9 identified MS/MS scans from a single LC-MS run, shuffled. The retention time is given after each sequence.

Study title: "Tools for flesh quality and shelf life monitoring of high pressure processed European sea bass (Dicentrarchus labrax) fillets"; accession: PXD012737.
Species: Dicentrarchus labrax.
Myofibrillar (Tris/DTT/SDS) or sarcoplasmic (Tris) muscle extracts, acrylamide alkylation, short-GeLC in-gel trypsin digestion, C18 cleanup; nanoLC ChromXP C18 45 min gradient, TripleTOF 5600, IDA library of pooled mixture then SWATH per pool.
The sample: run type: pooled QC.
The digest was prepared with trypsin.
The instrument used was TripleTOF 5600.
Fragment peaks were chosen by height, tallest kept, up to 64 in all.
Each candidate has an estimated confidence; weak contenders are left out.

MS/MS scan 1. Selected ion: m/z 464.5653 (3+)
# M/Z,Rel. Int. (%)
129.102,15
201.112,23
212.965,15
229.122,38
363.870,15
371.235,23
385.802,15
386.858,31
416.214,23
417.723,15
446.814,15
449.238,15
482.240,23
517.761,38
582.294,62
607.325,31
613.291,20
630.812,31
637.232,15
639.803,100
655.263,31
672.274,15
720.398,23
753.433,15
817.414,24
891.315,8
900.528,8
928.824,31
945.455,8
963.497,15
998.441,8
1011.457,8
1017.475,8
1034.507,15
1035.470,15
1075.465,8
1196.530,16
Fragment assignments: 607.325 -> y6+, 720.398 -> y7+, 417.723 -> y8++, 963.497 -> y9+, 517.761 -> y10++, 582.294 -> y11++, 639.803 -> y12++, 229.122 -> b2+, 672.274 -> b6+, 129.102 -> y1-H2O+, 817.414 -> y8-NH3+, 655.263 -> b6-NH3+
Candidates, best first:
1) LDEAENLAM[Oxidation]KGGK | very strong
Retention time: 10.7 min

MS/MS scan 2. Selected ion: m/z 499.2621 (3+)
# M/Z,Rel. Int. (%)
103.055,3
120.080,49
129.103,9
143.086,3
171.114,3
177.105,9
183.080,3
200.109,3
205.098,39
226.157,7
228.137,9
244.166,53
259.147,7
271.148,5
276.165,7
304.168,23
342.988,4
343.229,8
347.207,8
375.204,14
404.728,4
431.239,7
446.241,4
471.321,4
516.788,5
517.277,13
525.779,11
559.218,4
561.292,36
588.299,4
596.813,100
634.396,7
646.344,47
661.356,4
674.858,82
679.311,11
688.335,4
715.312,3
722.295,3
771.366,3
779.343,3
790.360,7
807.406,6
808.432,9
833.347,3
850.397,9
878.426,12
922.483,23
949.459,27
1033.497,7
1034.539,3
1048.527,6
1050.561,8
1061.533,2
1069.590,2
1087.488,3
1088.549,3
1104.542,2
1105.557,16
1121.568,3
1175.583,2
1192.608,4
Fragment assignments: 244.166 -> y2+, 343.229 -> y3+, 471.321 -> y4+, 634.396 -> y5+, 808.432 -> y6+, 404.728 -> y6++, 922.483 -> y7+, 525.779 -> y8++, 1121.568 -> y9+, 561.292 -> y9++, 1192.608 -> y10+, 596.813 -> y10++, 646.344 -> y11++, 674.858 -> y12++, 205.098 -> b2+, 304.168 -> b3+, 375.204 -> b4+, 446.241 -> b5+, 688.335 -> b7+, 129.103 -> y1-H2O+, 226.157 -> y2-H2O+, 1033.497 -> y8-NH3+, 1104.542 -> y9-NH3+, 1175.583 -> y10-NH3+, 588.299 -> y10-NH3++, 177.105 -> a2+, 276.165 -> a3+, 347.207 -> a4+, 171.114 -> internal-VA, 120.080 -> immonium F
Candidates, best first:
1) FGVAAQNC[Propionamide]YKVPK | very strong
Retention time: 14.8 min

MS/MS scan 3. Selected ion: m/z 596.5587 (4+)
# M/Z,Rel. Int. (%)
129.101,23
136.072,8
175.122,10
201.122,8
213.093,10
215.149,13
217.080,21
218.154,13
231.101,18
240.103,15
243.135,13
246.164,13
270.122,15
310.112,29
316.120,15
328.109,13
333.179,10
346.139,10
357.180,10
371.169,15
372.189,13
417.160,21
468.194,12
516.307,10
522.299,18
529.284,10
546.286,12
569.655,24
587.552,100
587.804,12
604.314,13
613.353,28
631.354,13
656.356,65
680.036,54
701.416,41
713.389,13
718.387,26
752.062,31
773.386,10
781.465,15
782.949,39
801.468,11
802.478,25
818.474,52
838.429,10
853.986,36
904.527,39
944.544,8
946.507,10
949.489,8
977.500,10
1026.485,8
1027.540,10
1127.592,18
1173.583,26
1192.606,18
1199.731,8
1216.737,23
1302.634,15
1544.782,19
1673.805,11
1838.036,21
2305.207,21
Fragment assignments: 175.122 -> y1+, 1216.737 -> y10+, 701.416 -> y12++, 782.949 -> y13++, 522.299 -> y13+++, 818.474 -> y14++, 853.986 -> y15++, 569.655 -> y15+++, 1838.036 -> y16+, 613.353 -> y16+++, 656.356 -> y17+++, 680.036 -> y18+++, 718.387 -> y19+++, 1127.592 -> y20++, 752.062 -> y20+++, 231.101 -> b2+, 417.160 -> b4+, 781.465 -> y6-NH3+, 944.544 -> y7-NH3+, 328.109 -> b3-H2O+, 217.080 -> internal-TD
Candidates, best first:
1) [Acetyl]-STDAEMAAYGKAAIYLRKPER | very strong
Retention time: 25.0 min

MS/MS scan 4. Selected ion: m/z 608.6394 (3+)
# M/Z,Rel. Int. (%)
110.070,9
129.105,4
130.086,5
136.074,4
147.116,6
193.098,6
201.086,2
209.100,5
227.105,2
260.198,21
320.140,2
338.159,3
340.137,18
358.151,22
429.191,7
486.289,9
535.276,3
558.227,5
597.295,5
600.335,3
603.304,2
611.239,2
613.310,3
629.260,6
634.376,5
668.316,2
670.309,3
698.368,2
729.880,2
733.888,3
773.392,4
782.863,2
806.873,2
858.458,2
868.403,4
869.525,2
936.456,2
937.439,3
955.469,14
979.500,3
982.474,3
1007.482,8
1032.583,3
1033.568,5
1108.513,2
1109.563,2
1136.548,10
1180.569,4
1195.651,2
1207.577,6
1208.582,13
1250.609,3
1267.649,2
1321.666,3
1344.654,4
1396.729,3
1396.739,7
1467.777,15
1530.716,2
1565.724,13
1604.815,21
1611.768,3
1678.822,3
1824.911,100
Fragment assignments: 260.198 -> y2+, 486.289 -> y4+, 869.525 -> y7+, 1032.583 -> y8+, 1195.651 -> y9+, 698.368 -> y11++, 733.888 -> y12++, 535.276 -> y13+++, 358.151 -> b3+, 429.191 -> b4+, 558.227 -> b5+, 629.260 -> b6+, 782.863 -> b13++, 130.086 -> y1-NH3+, 340.137 -> b3-H2O+, 193.098 -> a2+, 110.070 -> immonium H, 136.074 -> immonium Y
Candidates, best first:
1) GYHAEAYYNRLPELK | very strong
Retention time: 19.6 min

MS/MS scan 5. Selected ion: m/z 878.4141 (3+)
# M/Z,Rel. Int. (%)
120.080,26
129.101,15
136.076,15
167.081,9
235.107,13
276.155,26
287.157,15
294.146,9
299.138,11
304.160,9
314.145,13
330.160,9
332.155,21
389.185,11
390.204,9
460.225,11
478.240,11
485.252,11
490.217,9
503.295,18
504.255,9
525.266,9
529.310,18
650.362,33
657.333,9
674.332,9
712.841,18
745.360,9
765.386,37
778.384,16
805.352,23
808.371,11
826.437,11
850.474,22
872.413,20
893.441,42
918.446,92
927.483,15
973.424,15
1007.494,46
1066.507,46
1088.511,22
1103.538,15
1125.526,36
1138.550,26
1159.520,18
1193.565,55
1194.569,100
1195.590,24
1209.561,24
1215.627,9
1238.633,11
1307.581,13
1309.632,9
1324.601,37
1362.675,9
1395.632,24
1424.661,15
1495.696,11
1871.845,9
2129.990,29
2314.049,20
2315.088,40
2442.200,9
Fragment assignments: 390.204 -> y3+, 503.295 -> y4+, 650.362 -> y5+, 765.386 -> y6+, 893.441 -> y7+, 1007.494 -> y8+, 504.255 -> y8++, 1138.550 -> y9+, 1209.561 -> y10+, 1324.601 -> y11+, 1395.632 -> y12+, 235.107 -> b2+, 1125.526 -> b10+, 1309.632 -> b12+, 1424.661 -> b13+, 712.841 -> b13++, 1495.696 -> b14+, 1307.581 -> y11-NH3+, 805.352 -> b15-NH3++, 294.146 -> a3+, 872.413 -> precursor-H2O+++, 120.080 -> immonium F, 136.076 -> immonium Y
Candidates, best first:
1) AYSGEKLDFNLADAMNQDFLNTR | very strong
Retention time: 38.9 min

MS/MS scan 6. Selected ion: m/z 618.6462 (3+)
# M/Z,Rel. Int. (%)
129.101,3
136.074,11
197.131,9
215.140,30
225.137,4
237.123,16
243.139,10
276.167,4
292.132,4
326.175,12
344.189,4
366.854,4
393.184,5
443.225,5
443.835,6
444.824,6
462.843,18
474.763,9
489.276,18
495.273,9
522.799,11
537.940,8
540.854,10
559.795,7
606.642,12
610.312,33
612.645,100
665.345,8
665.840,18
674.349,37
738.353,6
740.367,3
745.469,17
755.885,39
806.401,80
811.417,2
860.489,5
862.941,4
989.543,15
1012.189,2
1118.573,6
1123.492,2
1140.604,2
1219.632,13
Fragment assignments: 276.167 -> y2+, 489.276 -> y4+, 745.469 -> y6+, 860.489 -> y7+, 989.543 -> y8+, 495.273 -> y8++, 1118.573 -> y9+, 559.795 -> y9++, 1219.632 -> y10+, 610.312 -> y10++, 674.349 -> y11++, 755.885 -> y12++, 806.401 -> y13++, 537.940 -> y13+++, 862.941 -> y14++, 740.367 -> b12++, 665.345 -> y11-H2O++, 665.840 -> y11-NH3++, 326.175 -> b3-H2O+, 215.140 -> a2+, 612.645 -> precursor-H2O+++, 292.132 -> internal-YQ, 136.074 -> immonium Y
Candidates, best first:
1) ELTYQTEEDKKNVTR | very strong
Retention time: 5.5 min

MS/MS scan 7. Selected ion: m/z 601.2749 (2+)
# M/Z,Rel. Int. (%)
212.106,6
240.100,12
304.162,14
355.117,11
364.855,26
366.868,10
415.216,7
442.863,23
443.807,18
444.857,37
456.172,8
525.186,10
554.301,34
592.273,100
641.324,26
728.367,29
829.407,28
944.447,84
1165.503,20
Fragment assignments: 304.162 -> y2+, 554.301 -> y4+, 641.324 -> y5+, 728.367 -> y6+, 829.407 -> y7+, 415.216 -> y7++, 944.447 -> y8+, 240.100 -> b2-H2O+, 456.172 -> b4-H2O+, 592.273 -> precursor-H2O++
Candidates, best first:
1) EQDTSSHLER | very strong
Retention time: 1.1 min

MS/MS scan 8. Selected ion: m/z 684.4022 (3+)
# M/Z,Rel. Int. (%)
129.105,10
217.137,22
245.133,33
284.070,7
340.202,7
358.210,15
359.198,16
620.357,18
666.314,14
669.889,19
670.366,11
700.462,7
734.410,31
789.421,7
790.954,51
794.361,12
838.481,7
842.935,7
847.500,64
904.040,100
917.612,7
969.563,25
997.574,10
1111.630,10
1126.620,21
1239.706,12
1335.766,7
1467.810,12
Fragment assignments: 359.198 -> y3+, 1126.620 -> y10+, 1239.706 -> y11+, 620.357 -> y11++, 669.889 -> y12++, 1467.810 -> y13+, 734.410 -> y13++, 790.954 -> y14++, 847.500 -> y15++, 904.040 -> y16++, 969.563 -> y17++, 245.133 -> b2+, 358.210 -> b3+, 340.202 -> b3-H2O+, 838.481 -> b15-NH3++, 217.137 -> a2+
Candidates, best first:
1) LMLLLEVISGERLPKPDK | very strong
Retention time: 42.9 min

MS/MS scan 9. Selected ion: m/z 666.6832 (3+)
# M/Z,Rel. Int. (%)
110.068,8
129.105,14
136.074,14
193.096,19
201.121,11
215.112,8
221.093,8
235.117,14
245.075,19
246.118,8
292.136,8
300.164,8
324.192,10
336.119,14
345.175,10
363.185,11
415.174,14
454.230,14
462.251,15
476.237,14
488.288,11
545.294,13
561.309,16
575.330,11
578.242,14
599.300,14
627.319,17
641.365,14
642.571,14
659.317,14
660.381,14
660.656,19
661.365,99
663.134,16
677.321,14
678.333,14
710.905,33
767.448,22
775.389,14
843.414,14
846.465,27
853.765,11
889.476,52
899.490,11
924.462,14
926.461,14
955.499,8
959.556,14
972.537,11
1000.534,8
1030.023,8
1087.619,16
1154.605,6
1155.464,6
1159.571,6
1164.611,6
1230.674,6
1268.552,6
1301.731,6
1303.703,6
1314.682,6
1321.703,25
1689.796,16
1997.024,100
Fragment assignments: 561.309 -> y4+, 846.465 -> y7+, 959.556 -> y8+, 1087.619 -> y9+, 1321.703 -> y11+, 661.365 -> y11++, 710.905 -> y12++, 767.448 -> y13++, 889.476 -> y15++, 221.093 -> b2+, 336.119 -> b3+, 578.242 -> b5+, 677.321 -> b6+, 1303.703 -> y11-H2O+, 193.096 -> a2+, 462.251 -> internal-VPHQ, 136.074 -> immonium Y
Candidates, best first:
1) GYDELVPHQISVVKEER | very strong
Retention time: 22.6 min